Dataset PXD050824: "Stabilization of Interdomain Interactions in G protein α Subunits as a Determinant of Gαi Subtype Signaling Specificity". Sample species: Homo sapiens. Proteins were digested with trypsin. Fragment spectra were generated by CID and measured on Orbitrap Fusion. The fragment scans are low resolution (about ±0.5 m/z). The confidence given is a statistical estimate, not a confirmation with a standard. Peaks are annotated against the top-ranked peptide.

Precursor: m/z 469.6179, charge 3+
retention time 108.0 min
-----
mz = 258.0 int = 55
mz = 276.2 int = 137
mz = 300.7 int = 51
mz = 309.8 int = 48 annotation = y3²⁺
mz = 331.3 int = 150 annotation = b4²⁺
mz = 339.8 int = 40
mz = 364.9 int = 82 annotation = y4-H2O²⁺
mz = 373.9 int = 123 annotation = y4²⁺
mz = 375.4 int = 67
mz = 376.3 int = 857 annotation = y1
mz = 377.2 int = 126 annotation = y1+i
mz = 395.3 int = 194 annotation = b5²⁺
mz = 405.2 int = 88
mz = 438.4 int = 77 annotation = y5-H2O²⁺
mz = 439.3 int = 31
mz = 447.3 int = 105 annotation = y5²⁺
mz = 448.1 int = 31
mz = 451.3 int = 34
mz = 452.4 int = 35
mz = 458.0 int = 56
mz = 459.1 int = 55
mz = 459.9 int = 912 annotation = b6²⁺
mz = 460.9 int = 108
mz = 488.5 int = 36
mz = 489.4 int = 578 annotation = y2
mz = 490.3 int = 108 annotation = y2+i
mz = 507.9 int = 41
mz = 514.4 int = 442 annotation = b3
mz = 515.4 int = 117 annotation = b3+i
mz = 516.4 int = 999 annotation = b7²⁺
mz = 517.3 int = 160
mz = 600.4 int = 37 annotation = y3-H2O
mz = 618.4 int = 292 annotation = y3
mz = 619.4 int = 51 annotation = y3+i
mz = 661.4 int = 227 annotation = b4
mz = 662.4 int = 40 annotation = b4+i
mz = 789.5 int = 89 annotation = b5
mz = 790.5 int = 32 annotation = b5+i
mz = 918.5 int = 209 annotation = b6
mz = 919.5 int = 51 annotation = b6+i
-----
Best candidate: [TMT6plex]-NAVFQELK[TMT6plex] (0.99)
Mods: a TMT 6/10/11-plex tag on the N-terminus and a TMT 6/10/11-plex tag on K8; Chemical formula: C59[13C]8H109N13[15N]2O17; Precursor mass error: -1.2 ppm; From protein: Amphoterin-induced protein 2 (AMIGO2, Q86SJ2); Position in protein: 134-141; Neutral mass: 1405.832 Da